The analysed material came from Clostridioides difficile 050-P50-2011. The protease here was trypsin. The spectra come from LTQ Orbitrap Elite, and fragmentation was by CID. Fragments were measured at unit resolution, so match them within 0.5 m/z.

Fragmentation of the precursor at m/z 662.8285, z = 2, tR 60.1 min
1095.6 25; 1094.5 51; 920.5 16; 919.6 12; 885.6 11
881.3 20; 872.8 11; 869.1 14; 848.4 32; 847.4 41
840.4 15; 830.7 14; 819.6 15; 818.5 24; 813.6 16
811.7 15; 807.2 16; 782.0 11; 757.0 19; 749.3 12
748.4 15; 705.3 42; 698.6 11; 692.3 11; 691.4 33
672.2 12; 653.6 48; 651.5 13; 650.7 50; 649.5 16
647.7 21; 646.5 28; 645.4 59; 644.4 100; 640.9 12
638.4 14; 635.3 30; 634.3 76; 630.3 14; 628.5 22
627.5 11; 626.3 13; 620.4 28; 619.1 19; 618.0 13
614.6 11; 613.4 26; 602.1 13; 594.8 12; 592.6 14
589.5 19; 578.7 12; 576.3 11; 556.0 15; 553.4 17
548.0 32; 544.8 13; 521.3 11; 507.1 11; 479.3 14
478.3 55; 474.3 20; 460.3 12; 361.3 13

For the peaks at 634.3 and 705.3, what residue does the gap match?
Subtraction gives 71.0, which matches the residue mass of alanine (A) (71.0).

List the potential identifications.
VMFELAGVSEDK - confident

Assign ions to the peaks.
634.3 -> y(6) | 478.3 -> y(4) | 1094.5 -> y(10) | 653.6 -> precursor-H2O^2+ | 705.3 -> y(7) | 847.4 -> b(8) | 691.4 -> b(6) | 548.0 -> y(10)^2+ | 635.3 -> y(6) M+1 | 620.4 -> b(5) | 613.4 -> y(11)^2+ | 1095.6 -> y(10) M+1 | 818.5 -> y(8) | 474.3 -> y(9)^2+ | 748.4 -> b(7) | 819.6 -> y(8) M+1 | 460.3 -> y(4)-H2O | 692.3 -> b(6) M+1 | 507.1 -> b(4)

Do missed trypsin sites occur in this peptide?
No, none.

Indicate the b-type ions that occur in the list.
b4, b5, b6, b7 and b8.